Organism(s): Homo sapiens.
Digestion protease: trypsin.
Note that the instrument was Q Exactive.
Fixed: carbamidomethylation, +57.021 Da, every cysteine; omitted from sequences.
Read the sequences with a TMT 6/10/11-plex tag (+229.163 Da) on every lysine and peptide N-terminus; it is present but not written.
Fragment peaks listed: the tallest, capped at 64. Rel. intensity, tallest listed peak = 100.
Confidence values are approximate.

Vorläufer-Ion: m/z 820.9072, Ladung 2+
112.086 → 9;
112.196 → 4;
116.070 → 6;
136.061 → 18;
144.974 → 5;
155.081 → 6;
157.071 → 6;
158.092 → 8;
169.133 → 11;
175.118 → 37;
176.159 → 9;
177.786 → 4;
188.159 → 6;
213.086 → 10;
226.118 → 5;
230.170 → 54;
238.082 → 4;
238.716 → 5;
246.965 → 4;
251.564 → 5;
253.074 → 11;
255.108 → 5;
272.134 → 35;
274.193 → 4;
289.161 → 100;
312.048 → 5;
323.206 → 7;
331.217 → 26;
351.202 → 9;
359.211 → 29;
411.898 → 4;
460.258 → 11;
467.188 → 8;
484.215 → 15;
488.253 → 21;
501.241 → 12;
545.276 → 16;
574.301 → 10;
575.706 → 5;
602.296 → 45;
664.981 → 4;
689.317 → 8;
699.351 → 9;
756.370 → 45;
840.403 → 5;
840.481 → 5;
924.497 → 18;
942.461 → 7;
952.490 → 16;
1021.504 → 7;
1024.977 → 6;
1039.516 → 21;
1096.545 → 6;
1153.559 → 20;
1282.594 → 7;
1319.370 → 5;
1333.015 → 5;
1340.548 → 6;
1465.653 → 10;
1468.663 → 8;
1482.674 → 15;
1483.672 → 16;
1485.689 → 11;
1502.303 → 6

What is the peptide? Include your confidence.
EEGGPGPVSTPDNR (prob. 0.99)

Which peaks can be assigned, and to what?
112.086: imm(R-NH3), 155.081: internal GP, 158.092: y1-NH3, 175.118: y1, 213.086: internal PD, 230.170: tag ion, 272.134: y2-NH3, 289.161: y2, 331.217: a1, 351.202: internal PGPV, 359.211: b1, 460.258: a2, 484.215: y4-NH3, 488.253: b2, 501.241: y4, 545.276: b3, 574.301: a4, 602.296: b4, 689.317: y6, 699.351: b5, 756.370: b6, 924.497: a8, 942.461: y9, 952.490: b8, 1021.504: b9-H2O, 1039.516: b9, 1153.559: y12, 1282.594: y13